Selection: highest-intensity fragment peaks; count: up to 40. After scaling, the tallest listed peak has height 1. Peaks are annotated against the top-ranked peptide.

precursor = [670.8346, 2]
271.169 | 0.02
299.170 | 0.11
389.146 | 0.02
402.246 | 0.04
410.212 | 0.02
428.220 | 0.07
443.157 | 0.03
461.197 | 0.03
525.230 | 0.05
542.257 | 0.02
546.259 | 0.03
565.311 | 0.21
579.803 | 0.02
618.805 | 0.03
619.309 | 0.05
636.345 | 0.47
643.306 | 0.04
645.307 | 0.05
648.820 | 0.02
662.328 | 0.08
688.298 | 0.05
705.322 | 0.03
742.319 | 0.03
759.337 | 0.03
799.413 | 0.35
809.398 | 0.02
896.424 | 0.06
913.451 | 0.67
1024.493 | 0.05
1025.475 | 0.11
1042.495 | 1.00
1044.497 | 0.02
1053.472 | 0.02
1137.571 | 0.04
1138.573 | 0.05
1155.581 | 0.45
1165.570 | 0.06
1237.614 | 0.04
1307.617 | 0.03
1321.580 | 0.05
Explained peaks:
mz,ion
1042.50,y8
913.45,y7
636.35,y5
1155.58,y9
799.41,y6
565.31,y4
299.17,b3
1025.48,y8-NH3
662.33,parent-NH3²⁺
428.22,b4
896.42,y7-NH3
525.23,b5-NH3
1024.49,y8-H2O
688.30,b6-NH3
402.25,y3
1137.57,y9-H2O
705.32,b6
759.34,b7-NH3
1053.47,b9
542.26,b5
Suggested sequence: NALENYAYNLR
Certainty: 99%
Mods: none
Formula: C59H89N17O19
Monoisotopic mass: 1339.6521 Da
Precursor error: +1.9 ppm
Bonds covered: 8 of 10
Observed mass: 1339.655 Da

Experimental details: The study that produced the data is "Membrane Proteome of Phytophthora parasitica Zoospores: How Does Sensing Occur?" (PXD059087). The biological source of the sample is Phytophthora nicotianae. Conditions of this sample: material: zoospore cell body membrane fraction; time: zoospore stage; medium: V8 liquid medium, then 2% water agar for 7 days, zoospores released in water; extract: membrane-enriched (Mem-PER), SDS-PAGE gel band in-gel tryptic digest. Digest: trypsin. Measured on timsTOF Pro.